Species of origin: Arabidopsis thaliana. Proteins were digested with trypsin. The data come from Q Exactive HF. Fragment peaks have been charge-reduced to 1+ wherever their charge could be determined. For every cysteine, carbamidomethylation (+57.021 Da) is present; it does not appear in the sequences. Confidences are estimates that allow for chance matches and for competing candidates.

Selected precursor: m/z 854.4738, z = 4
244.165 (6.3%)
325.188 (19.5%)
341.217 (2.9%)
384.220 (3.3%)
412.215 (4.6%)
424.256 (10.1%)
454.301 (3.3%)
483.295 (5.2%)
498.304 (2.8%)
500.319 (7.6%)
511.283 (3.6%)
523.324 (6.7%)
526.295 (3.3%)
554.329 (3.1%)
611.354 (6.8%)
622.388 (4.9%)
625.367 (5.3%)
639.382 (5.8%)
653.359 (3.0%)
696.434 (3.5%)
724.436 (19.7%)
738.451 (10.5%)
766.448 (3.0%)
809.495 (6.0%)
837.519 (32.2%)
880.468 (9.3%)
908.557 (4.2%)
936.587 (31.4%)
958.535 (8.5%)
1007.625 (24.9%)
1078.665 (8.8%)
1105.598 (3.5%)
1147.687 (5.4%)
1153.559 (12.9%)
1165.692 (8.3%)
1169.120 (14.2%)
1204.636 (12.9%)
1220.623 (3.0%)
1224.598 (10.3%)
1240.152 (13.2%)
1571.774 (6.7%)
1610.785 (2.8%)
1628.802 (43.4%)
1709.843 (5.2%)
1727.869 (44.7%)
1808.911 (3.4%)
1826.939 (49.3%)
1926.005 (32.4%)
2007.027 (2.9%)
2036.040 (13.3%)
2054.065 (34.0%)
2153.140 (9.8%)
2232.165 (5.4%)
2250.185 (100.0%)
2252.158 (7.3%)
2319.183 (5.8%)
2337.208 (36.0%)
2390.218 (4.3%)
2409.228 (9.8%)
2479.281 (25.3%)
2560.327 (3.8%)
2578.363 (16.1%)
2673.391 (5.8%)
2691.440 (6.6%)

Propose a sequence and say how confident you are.
VVGGGLAGLLVAASPVQVVVGSFLAGTDHQDQKPK, probability 0.99

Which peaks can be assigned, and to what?
2250.185 y21+
1826.939 y17+
1727.869 y16+
1628.802 y15+
2337.208 y22+
2054.065 y19+
1926.005 y18+
837.519 b10+
936.587 b11+
2479.281 y24+
1007.625 b12+
724.436 b9+
325.188 internal-PVQ
2578.363 y25+
1169.120 y22++
2036.040 y19-H2O+
1240.152 y24++
1153.559 y10+
1204.636 y23++
1224.598 y11+
424.256 internal-PVQV
2153.140 y20+
880.468 y7+
1078.665 b13+
1165.692 b14+
500.319 y4+
611.354 b8+
523.324 internal-PVQVV
1571.774 y14+
2691.440 y26+
244.165 y2+
1147.687 b14-H2O+
2232.165 y21-H2O+
483.295 b6+
622.388 internal-PVQVVV
554.329 b7+
1610.785 y15-H2O+

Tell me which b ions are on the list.
b6, b7, b8, b9, b10, b11, b12, b13 and b14.